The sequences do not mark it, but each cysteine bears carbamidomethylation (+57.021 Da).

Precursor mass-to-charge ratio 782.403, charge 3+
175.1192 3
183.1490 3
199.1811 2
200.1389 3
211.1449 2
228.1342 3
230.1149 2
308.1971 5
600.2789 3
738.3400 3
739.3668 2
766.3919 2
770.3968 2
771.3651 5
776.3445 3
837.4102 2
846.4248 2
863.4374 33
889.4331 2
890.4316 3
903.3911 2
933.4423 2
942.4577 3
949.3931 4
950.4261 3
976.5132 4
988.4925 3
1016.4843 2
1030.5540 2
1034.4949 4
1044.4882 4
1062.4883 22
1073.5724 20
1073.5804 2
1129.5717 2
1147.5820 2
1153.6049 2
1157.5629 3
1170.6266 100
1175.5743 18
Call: EYLGHSS(fo)FLLPPLPNTQFTR (0.20); alternatively EYLGHS(fo)SFLLPPLPNTQFTR (0.20)
The doubt is over which residue is modified.
Neutral mass: 2344.187 Da
Fragment annotation for the first candidate:
| m/z | ion |
|---|---|
| 175.1192 | y1+ |
| 183.1490 | int(LP-CO) |
| 211.1449 | int(LP) |
| 230.1149 | int(TQ) |
| 308.1971 | int(LPP) |
| 600.2789 | b5+ |
| 766.3919 | y6+ |
| 863.4374 | y7+ |
| 976.5132 | y8+ |
| 1034.4949 | a9+ |
| 1044.4882 | b9-H2O+ |
| 1062.4883 | b9+ |
| 1073.5724 | y9+ |
| 1147.5820 | a10+ |
| 1153.6049 | y10-NH3+ |
| 1157.5629 | b10-H2O+ |
| 1170.6266 | y10+ |
| 1175.5743 | b10+ |

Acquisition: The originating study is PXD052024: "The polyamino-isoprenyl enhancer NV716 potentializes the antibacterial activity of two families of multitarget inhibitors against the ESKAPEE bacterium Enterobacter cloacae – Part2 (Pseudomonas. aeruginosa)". Biological source: Pseudomonas aeruginosa BWHPSA046. Sample conditions: strain: PAO1; material: total cell lysate; extract: streptavidin enrichment of desthiobiotin-clicked proteins. The digest was prepared with trypsin. Run on Q Exactive Plus. Fragment peaks have been charge-reduced to 1+ wherever their charge could be determined.